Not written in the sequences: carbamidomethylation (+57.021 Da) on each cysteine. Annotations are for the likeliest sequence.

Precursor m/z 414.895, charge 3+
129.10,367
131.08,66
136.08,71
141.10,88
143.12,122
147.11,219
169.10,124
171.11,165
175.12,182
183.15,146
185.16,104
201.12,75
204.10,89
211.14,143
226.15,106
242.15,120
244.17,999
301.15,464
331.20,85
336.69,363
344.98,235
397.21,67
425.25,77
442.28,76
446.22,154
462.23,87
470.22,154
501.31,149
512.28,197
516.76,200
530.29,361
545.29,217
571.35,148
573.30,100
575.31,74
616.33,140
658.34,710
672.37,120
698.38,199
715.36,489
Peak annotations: 147.11 -> y1, 244.17 -> y2, 446.22 -> y4, 545.29 -> y5, 616.33 -> y6, 530.29 -> b5, 698.38 -> b7, 129.10 -> y1-H2O, 226.15 -> y2-H2O, 425.25 -> b4-H2O, 512.28 -> b5-H2O, 470.22 -> internal PAVSD
Ranking:
#1 KNVTSPAVSDPK (prob. 0.99)
Mods: none | Share of listed intensity explained: 40% | Cleavages seen: 6 of 11 | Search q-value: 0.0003 | Residues whose order the peaks leave open: K1-S5, S9-D10

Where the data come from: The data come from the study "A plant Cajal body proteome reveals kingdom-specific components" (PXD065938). The origin of the sample is Nicotiana benthamiana. Sample conditions: material: leaf nuclear fractions and isolated Cajal bodies; extract: fluorescence-activated sorted nuclei and particles, crosslink reversed; method: label-free, Orbitrap Exploris 480, top20 HCD; pooled peak list. Peptides were generated by digestion with trypsin. The software merged each recognised isotope cluster into one peak at charge 1.